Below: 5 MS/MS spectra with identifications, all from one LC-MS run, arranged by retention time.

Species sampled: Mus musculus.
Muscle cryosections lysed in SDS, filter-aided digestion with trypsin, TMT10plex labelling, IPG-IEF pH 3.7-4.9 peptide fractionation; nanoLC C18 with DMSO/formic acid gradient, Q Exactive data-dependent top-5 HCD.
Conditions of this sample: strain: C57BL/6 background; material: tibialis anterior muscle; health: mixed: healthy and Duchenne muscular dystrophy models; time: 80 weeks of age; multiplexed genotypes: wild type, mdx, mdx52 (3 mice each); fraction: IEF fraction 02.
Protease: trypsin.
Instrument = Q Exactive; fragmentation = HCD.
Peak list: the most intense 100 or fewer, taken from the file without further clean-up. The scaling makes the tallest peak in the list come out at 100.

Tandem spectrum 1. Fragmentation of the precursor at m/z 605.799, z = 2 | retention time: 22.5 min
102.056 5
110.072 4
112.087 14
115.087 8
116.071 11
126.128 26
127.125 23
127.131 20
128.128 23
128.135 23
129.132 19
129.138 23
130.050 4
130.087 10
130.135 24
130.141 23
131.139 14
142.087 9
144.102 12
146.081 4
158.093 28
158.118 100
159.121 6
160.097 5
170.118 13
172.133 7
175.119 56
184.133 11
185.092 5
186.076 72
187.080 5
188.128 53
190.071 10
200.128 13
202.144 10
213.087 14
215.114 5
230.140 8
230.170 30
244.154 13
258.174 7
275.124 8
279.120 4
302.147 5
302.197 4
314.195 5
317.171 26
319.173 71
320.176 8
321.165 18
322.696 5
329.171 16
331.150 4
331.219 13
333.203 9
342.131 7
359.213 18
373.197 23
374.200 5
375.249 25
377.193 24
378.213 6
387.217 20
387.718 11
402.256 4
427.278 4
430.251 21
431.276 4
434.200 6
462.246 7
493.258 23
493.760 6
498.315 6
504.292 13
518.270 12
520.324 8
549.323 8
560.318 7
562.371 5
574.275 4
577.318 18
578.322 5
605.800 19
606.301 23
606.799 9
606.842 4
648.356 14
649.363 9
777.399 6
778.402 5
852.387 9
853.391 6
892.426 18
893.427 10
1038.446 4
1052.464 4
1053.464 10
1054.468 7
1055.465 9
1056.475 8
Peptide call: (+229.16)-EAFAEDSGR [99%]
Molecular formula: C48[13C]4H80N13[15N]O19
Species: Mus musculus
Measured neutral mass: 1209.583 Da
Annotated peaks: imm. E (102.056), imm. R-NH3 (112.087), reporter ion (126.128), reporter ion (127.125), reporter ion (127.131), reporter ion (128.128), reporter ion (128.135), reporter ion (129.132), reporter ion (129.138), reporter ion (130.135), reporter ion (130.141), reporter ion (131.139), y1-NH3 (158.093), y1 (175.119), y2-NH3 (215.114), tag ion (230.170), y3-NH3 (302.147), y3 (319.173), y3 isotope (320.176), a1 (331.219), b1 (359.213), a2 (402.256), b2 (430.251), y4 (434.200), a3 (549.323), b3 (577.318), b3 isotope (578.322), parent²⁺ (605.800), parent²⁺ isotope (606.301), parent²⁺ 2nd isotope (606.799), b4 (648.356), b4 isotope (649.363), b5 (777.399), b5 isotope (778.402), y8 (852.387), y8 isotope (853.391), b6 (892.426), b6 isotope (893.427)

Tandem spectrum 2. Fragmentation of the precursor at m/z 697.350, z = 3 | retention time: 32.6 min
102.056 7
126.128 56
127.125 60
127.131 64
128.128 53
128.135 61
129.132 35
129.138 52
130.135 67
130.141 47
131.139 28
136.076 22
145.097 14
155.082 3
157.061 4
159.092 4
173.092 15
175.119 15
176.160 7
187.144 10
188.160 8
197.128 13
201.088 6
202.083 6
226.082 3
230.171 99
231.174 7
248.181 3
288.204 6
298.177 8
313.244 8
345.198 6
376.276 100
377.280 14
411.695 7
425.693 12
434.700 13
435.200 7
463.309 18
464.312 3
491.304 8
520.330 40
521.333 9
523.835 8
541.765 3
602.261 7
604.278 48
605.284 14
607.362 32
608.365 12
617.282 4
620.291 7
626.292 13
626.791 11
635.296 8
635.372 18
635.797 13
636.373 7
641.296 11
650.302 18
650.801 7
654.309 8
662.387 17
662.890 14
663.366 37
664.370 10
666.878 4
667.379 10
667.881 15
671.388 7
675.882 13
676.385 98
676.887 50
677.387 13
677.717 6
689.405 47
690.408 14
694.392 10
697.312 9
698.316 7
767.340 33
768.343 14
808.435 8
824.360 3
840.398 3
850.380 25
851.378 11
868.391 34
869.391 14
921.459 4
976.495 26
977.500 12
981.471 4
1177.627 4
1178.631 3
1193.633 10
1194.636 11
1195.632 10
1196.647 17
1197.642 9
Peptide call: (+229.16)-DSGDYTITAENSSGSK(+229.16) [99%]
Molecular formula: C81[13C]8H142N20[15N]2O35
Species: Mus musculus
Measured neutral mass: 2089.028 Da
Annotated peaks: imm. E (102.056), reporter ion (126.128), reporter ion (127.125), reporter ion (127.131), reporter ion (128.128), reporter ion (128.135), reporter ion (129.132), reporter ion (129.138), reporter ion (130.135), reporter ion (130.141), reporter ion (131.139), imm. Y (136.076), TA-CO internal (145.097), TA-H2O internal (155.082), TA internal (173.092), AE internal (201.088), NS internal (202.083), tag ion (230.171), tag ion isotope (231.174), b1 (345.198), y1 (376.276), y1 isotope (377.280), y2 (463.309), y2 isotope (464.312), y3 (520.330), y3 isotope (521.333), b4 (604.278), b4 isotope (605.284), y4 (607.362), y4 isotope (608.365), y5-H2O (676.385), y5-H2O isotope (677.387), y5 (694.392), b5 (767.340), b5 isotope (768.343), y6 (808.435), a6 (840.398), b6-H2O (850.380), b6-H2O isotope (851.378), b6 (868.391), b6 isotope (869.391), b7 (981.471)

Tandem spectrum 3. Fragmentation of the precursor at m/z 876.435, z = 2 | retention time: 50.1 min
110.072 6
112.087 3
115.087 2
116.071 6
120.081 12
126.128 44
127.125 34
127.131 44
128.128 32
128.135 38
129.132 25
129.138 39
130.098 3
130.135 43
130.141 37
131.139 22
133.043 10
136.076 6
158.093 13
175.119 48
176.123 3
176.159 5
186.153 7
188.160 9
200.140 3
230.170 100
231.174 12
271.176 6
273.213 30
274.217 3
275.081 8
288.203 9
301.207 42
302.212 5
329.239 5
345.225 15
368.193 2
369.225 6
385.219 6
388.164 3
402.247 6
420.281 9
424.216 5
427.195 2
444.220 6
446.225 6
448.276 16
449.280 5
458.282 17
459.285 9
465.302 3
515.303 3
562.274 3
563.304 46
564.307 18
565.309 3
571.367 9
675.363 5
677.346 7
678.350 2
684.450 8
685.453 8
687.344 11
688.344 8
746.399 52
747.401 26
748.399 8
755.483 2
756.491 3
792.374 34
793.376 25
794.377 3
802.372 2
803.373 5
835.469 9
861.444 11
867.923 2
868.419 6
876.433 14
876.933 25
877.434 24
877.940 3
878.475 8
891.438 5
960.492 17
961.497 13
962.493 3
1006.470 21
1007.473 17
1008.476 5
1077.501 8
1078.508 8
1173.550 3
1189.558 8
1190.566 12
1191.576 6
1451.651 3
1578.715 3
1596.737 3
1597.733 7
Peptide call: (+229.16)-AFDNDVDALC(+57.02)NLR [99%]
Molecular formula: C71[13C]4H119N20[15N]O25S
Species: Mus musculus
Measured neutral mass: 1750.855 Da
Annotated peaks: imm. R-NH3 (112.087), imm. F (120.081), reporter ion (126.128), reporter ion (127.125), reporter ion (127.131), reporter ion (128.128), reporter ion (128.135), reporter ion (129.132), reporter ion (129.138), reporter ion (130.135), reporter ion (130.141), reporter ion (131.139), imm. C(cam) (133.043), y1-NH3 (158.093), y1 (175.119), y1 isotope (176.123), tag ion (230.170), tag ion isotope (231.174), y2-NH3 (271.176), a1 (273.213), a1 isotope (274.217), C(+57.02)N internal (275.081), y2 (288.203), b1 (301.207), b1 isotope (302.212), y3-NH3 (385.219), LC(+57.02)N internal (388.164), y3 (402.247), a2 (420.281), b2 (448.276), b2 isotope (449.280), y4 (562.274), b3 (563.304), b3 isotope (564.307), b3 2nd isotope (565.309), y5 (675.363), b4 (677.346), b4 isotope (678.350), y6 (746.399), y6 isotope (747.401), y6 2nd isotope (748.399), b5 (792.374), b5 isotope (793.376), b5 2nd isotope (794.377), parent-NH3²⁺ (867.923), parent²⁺ (876.433), parent²⁺ isotope (876.933), parent²⁺ 2nd isotope (877.434), parent²⁺ 3rd isotope (877.940), b6 (891.438), y8 (960.492), y8 isotope (961.497), y8 2nd isotope (962.493), b7 (1006.470), b7 isotope (1007.473), b7 2nd isotope (1008.476), b8 (1077.501), b8 isotope (1078.508), b9-NH3 (1173.550), y10 (1189.558), y12 (1451.651)

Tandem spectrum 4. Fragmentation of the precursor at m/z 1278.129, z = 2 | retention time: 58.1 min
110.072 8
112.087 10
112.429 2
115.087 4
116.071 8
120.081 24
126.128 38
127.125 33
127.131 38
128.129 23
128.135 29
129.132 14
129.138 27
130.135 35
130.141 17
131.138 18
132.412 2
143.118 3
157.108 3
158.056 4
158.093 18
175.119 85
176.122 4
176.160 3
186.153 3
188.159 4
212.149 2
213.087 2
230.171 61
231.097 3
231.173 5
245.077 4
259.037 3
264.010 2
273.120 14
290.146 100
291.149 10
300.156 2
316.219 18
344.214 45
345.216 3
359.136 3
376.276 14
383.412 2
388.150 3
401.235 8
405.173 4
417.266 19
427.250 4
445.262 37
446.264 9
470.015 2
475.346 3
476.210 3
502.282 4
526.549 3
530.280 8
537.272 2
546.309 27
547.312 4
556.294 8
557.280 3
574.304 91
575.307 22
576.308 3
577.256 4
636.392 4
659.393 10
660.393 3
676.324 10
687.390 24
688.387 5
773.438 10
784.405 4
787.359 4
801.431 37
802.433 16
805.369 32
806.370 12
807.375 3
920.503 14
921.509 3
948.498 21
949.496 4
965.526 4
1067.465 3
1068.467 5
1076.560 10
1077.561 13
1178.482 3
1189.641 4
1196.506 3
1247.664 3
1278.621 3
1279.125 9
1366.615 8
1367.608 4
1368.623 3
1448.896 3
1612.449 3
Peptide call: (+229.16)-NTEINFQLGIEFDEVTADDR [99%]
Molecular formula: C108[13C]4H172N27[15N]O40
Species: Mus musculus
Measured neutral mass: 2554.243 Da
Annotated peaks: imm. R-NH3 (112.087), imm. F (120.081), reporter ion (126.128), reporter ion (127.125), reporter ion (127.131), reporter ion (128.129), reporter ion (128.135), reporter ion (129.132), reporter ion (129.138), reporter ion (130.135), reporter ion (130.141), reporter ion (131.138), y1-H2O (157.108), y1-NH3 (158.093), y1 (175.119), y1 isotope (176.122), TE-H2O internal (213.087), tag ion (230.171), TE internal (231.097), tag ion isotope (231.173), DE internal (245.077), y2-NH3 (273.120), y2 (290.146), y2 isotope (291.149), GIE internal (300.156), a1 (316.219), b1 (344.214), b1 isotope (345.216), y3-NH3 (388.150), y3 (405.173), a2 (417.266), b2-H2O (427.250), b2 (445.262), b2 isotope (446.264), y4 (476.210), a3 (546.309), a3 isotope (547.312), b3-H2O (556.294), b3-NH3 (557.280), b3 (574.304), b3 isotope (575.307), b3 2nd isotope (576.308), y5 (577.256), a4 (659.393), a4 isotope (660.393), y6 (676.324), b4 (687.390), b4 isotope (688.387), a5 (773.438), b5-NH3 (784.405), y7-H2O (787.359), b5 (801.431), b5 isotope (802.433), y7 (805.369), y7 isotope (806.370), y7 2nd isotope (807.375), a6 (920.503), a6 isotope (921.509), b6 (948.498), b6 isotope (949.496), y9 (1067.465), b7 (1076.560), b7 isotope (1077.561), b8 (1189.641), y10 (1196.506), y12 (1366.615), y12 isotope (1367.608)

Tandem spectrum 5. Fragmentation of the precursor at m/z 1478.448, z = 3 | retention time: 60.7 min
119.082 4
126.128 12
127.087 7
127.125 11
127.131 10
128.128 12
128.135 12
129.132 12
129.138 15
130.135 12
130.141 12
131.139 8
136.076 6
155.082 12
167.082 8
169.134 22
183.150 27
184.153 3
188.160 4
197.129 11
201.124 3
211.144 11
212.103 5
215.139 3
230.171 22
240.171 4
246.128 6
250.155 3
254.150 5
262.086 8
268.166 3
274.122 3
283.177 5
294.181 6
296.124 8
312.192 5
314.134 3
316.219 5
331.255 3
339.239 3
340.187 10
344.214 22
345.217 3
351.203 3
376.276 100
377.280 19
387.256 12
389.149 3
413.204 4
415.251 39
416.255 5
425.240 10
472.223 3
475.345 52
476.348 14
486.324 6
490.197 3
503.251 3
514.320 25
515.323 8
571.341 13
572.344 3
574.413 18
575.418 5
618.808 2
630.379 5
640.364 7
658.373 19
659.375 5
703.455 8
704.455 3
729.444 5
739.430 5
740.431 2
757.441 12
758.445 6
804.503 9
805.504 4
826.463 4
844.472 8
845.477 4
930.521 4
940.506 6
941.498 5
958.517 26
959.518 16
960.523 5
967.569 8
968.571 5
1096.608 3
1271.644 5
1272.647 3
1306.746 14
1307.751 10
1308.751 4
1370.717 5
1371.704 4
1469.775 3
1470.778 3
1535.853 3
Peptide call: (+229.16)-NAVGSVSNPSEVVGPITC(+57.02)IDSYGGPVIDLPLEYTEVVK(+229.16) [99%]
Molecular formula: C192[13C]8H320N44[15N]2O64S
Species: Mus musculus
Measured neutral mass: 4432.322 Da
Annotated peaks: reporter ion (126.128), GP-CO internal (127.087), reporter ion (127.125), reporter ion (127.131), reporter ion (128.128), reporter ion (128.135), reporter ion (129.132), reporter ion (129.138), reporter ion (130.135), reporter ion (130.141), reporter ion (131.139), imm. Y (136.076), GP internal (155.082), PV-CO internal (169.134), PI-CO internal (183.150), PI-CO internal isotope (184.153), PV internal (197.129), PI internal (211.144), NP internal (212.103), IT internal (215.139), tag ion (230.171), C(+57.02)I-CO internal (246.128), VGP internal (254.150), TC(+57.02) internal (262.086), GPI internal (268.166), C(+57.02)I internal (274.122), PIT-H2O internal (294.181), PSE-H2O internal (296.124), PIT internal (312.192), PSE internal (314.134), a1 (316.219), PLE internal (340.187), b1 (344.214), b1 isotope (345.217), y1 (376.276), y1 isotope (377.280), a2 (387.256), C(+57.02)ID internal (389.149), PSEV internal (413.204), b2 (415.251), b2 isotope (416.255), PVID internal (425.240), PITC(+57.02) internal (472.223), y2 (475.345), y2 isotope (476.348), a3 (486.324), TC(+57.02)ID internal (490.197), PLEY internal (503.251), b3 (514.320), b3 isotope (515.323), b4 (571.341), b4 isotope (572.344), y3 (574.413), y3 isotope (575.418), a5 (630.379), b5-H2O (640.364), b5 (658.373), b5 isotope (659.375), y4 (703.455), y4 isotope (704.455), a6 (729.444), b6-H2O (739.430), b6-H2O isotope (740.431), b6 (757.441), b6 isotope (758.445), y5 (804.503), y5 isotope (805.504), b7-H2O (826.463), b7 (844.472), b7 isotope (845.477), a8 (930.521), b8-H2O (940.506), b8-NH3 (941.498), b8 (958.517), b8 isotope (959.518), b8 2nd isotope (960.523), y6 (967.569), y6 isotope (968.571), y7 (1096.608), b11 (1271.644), b11 isotope (1272.647), y9 (1306.746), y9 isotope (1307.751), y9 2nd isotope (1308.751), b12 (1370.717), b13 (1469.775), b13 isotope (1470.778)